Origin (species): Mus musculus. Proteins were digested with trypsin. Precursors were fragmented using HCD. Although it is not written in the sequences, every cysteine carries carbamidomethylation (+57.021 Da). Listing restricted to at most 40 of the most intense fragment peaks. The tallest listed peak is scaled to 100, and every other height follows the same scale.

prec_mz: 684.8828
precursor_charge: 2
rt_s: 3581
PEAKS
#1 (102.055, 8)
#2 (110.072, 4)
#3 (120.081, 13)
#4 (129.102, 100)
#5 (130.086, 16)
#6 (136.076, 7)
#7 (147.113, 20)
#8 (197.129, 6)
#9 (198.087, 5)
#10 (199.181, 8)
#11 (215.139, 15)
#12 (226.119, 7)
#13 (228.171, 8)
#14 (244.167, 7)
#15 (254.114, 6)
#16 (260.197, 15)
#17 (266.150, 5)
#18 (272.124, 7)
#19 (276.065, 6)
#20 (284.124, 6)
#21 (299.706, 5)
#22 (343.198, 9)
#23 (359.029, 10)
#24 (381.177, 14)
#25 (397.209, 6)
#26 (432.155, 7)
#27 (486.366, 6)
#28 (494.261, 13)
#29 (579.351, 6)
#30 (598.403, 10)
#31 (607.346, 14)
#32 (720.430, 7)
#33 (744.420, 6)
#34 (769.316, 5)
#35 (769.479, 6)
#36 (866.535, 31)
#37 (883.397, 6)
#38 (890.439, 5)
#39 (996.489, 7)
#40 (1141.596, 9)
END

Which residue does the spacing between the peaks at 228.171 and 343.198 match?
They sit 115.027 apart, and that matches aspartate (D) (residue mass 115.027).

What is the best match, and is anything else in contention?
1) VKDCPPADLIIK: 0.99

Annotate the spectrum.
y1-H2O+ (129.102) | y8+ (866.535) | y1+ (147.113) | y1-NH3+ (130.086) | y2+ (260.197) | int(PPADLI) (607.346) | int(PPAD) (381.177) | int(PPADL) (494.261) | b3+ (343.198) | y10+ (1141.596) | b2+ (228.171) | b9+ (996.489) | int(PADL) (397.209) | y4+ (486.366) | y7+ (769.479) | int(PAD) (284.124) | b8+ (883.397) | int(PPA) (266.150)

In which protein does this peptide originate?
Glutathione S-transferase theta-1 (Gstt1, Q64471), residues 217 to 228.

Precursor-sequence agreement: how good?
The calculated m/z equals 684.8814; accordingly, the error equals +2.0 ppm.

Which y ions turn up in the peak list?
y1, y2, y4, y7, y8 and y10.